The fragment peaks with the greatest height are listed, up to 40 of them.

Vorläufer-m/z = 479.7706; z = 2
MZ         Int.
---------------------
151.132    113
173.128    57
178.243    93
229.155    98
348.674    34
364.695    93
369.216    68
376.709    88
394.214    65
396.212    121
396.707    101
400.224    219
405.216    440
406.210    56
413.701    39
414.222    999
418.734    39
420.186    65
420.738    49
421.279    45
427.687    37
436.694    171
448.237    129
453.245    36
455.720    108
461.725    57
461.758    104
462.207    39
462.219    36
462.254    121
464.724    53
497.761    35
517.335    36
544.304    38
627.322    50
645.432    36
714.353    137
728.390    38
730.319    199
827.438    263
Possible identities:
1) ARSPTNSLL	90%
PTMs: none | Chemical formula: C40H71N13O14 | Calculated mass: 957.5243 Da | Precursor error: +2.4 ppm | Matched intensity: 43% | Bond coverage: 3 of 8 | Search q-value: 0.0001 | Protein match: Protein Tob2 (TOB2, Q14106) | Location: 220-228 | Measured neutral mass: 957.527 Da
Annotation:
348.674 b7-H2O(2+)
394.214 b4-H2O
405.216 b8-H2O(2+)
414.222 b8(2+)
627.322 b6
714.353 b7
827.438 b8

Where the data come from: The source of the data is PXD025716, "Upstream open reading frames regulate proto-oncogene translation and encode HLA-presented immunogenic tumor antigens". The origin of the sample is Homo sapiens. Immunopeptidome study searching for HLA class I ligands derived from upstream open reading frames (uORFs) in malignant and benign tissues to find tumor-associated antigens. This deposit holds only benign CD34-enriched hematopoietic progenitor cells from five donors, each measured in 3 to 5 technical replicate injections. Digestion protocol: none (no protease). The spectra were recorded with CID fragmentation.